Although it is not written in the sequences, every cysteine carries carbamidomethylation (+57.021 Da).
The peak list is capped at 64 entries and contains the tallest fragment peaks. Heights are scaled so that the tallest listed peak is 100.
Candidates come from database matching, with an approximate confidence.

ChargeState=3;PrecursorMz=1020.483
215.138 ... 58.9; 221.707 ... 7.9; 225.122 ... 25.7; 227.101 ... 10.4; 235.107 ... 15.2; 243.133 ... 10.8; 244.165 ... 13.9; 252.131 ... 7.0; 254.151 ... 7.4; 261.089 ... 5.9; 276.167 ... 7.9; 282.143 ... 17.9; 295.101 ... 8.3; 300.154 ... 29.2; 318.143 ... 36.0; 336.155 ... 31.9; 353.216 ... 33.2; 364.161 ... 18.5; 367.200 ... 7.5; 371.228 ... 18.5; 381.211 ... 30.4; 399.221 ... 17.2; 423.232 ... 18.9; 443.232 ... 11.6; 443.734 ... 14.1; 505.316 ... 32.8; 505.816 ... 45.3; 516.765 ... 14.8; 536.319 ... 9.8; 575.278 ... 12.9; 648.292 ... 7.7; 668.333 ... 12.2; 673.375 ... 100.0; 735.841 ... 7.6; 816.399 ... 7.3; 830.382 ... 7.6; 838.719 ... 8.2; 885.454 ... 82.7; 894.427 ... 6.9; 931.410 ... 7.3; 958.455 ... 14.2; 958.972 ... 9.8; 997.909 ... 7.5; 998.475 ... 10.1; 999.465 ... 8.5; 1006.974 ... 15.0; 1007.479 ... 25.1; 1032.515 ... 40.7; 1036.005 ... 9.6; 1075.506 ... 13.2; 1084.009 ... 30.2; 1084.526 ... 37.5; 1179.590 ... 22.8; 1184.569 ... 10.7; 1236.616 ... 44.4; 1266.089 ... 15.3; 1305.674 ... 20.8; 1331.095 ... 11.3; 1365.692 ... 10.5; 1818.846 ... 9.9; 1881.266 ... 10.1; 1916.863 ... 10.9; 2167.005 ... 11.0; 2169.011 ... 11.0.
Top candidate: EIGVMPEHPGPPPENNQGFFPDHLFTR - 99%
Mods: none; Molecular formula: C139H199N37O40S; Monoisotopic mass: 3058.4396 Da; Bond coverage: 15 of 26; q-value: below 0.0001; Organism: Nitrospira moscoviensis; Order not shown by the fragments: E1-I2, M5-H8, P9-G10, P13-Q17, P21-D22, T26-R27
Matched peaks: a2 at 215.138, b2-18 at 225.122, int(PE) at 227.101, b2 at 243.133, int(PGP) at 252.131, y2 at 276.167, b3-18 at 282.143, b3 at 300.154, int(PEH) at 364.161, a4 at 371.228, b4-18 at 381.211, b4 at 399.221, y3 at 423.232, y7^2+ at 443.232, y8^2+ at 516.765, y4 at 536.319, int(PGPPPE) at 575.278, y5 at 673.375, y7 at 885.454, y16^2+ at 958.455, y17-17^2+ at 998.475, y17^2+ at 1006.974, y17^2+ isotope at 1007.479, y8 at 1032.515, y19-17^2+ at 1075.506, y19^2+ at 1084.009, y9 at 1179.590, y10 at 1236.616, y23^2+ at 1331.095, y15 at 1818.846, y19 at 2167.005

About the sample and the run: The sample was sourced from Nitrospira moscoviensis. Recorded for this sample: run type: fraction series; strain: M-1; genome: NZ_CP011801.1; material: cells; medium: NOB mineral salts medium with nitrite; setting: membrane bioreactor, steady state; extract: soluble protein fraction, high pH reversed-phase fractionated; fraction: high pH fraction 6. Proteins were cut into peptides with trypsin. MS used: Q Exactive.